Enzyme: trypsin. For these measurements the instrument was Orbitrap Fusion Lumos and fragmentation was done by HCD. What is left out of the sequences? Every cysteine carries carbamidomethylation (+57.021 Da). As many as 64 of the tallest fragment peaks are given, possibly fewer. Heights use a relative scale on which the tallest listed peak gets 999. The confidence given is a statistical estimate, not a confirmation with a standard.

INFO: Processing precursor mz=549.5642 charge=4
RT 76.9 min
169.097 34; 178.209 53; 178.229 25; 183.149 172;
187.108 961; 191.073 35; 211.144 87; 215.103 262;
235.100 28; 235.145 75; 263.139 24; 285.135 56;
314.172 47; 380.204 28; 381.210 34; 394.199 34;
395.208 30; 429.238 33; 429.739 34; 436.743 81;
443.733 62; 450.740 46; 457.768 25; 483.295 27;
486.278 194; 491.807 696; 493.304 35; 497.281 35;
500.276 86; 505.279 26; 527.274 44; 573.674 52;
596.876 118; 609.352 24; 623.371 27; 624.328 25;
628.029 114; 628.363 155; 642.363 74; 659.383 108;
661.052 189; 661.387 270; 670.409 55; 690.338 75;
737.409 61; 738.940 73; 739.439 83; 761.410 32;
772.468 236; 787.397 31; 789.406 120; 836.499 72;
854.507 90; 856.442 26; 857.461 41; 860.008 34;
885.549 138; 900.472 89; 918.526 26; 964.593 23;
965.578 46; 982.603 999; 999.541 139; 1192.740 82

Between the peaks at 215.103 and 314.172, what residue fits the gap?
The spacing of 99.069 matches valine (V), whose residue mass is 99.068.

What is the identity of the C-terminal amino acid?
That is lysine (K).

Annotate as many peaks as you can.
y8+	982.60
a2+	187.11
y8++	491.81
y15+++ M+1	661.39
b2+	215.10
y6+	772.47
y15+++	661.05
internal PI-CO	183.15
y14+++ M+1	628.36
y7+	885.55
y10++	596.88
y14+++	628.03
y5+	659.38
internal PI	211.14
y12++ M+1	739.44
y10+	1192.74
internal VY-CO	235.15
internal YK[+114.0429]HF	690.34
y5-NH3+	642.36
y12++	738.94
internal HF	285.14
y11++	670.41
y13+++	573.67
b3+	314.17
y8-NH3+	965.58
internal K[+114.0429]HF	527.27
y13++	860.01
internal K[+114.0429]H	380.20
y8-NH3++	483.30
internal VYK[+114.0429]	505.28
internal K[+114.0429]HFP	624.33
internal VY	263.14
y8-H2O+	964.59

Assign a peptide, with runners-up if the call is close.
1. DVVYK[+114.0429]HFPIPLINRLEK - confident, 99%

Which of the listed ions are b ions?
b2 and b3.